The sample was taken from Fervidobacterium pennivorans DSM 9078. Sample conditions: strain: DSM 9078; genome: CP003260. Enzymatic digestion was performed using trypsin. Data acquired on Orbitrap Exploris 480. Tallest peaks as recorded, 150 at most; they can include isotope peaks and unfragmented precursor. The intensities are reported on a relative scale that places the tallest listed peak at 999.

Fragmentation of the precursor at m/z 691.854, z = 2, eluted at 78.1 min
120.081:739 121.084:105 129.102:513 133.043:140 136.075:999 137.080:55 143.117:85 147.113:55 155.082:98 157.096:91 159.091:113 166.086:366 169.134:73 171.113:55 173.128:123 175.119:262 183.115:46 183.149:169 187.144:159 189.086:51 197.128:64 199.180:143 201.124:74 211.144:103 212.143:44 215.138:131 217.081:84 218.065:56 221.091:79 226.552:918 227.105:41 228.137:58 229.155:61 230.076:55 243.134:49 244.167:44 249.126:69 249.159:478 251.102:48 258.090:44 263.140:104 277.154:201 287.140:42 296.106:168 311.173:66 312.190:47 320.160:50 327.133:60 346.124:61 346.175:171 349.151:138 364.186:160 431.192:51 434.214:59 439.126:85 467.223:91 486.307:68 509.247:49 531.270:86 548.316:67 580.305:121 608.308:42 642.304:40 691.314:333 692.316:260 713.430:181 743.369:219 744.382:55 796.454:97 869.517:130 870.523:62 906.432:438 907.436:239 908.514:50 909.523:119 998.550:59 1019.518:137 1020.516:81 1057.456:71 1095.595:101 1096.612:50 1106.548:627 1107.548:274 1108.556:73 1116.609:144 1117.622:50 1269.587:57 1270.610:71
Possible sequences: {"LYSIYYIYER": "almost certain, 99%"}
Mods: none
Monoisotopic mass: 1381.6918 Da
Matched intensity: 36%
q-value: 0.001
Organism: Fervidobacterium pennivorans
Measured neutral mass: 1381.693 Da
Order taken from the database: L1-Y2, Y8-E9
Labelled peaks: 136.075: imm(Y) | 137.080: imm(Y) iso1 | 175.119: y1 | 249.159: a2 | 277.154: b2 | 346.175: b3-H2O | 364.186: b3 | 467.223: y3 | 580.305: y4 | 743.369: y5 | 906.432: y6 | 907.436: y6 iso1 | 1019.518: y7 | 1020.516: y7 iso1 | 1106.548: y8 | 1107.548: y8 iso1 | 1108.556: y8 iso2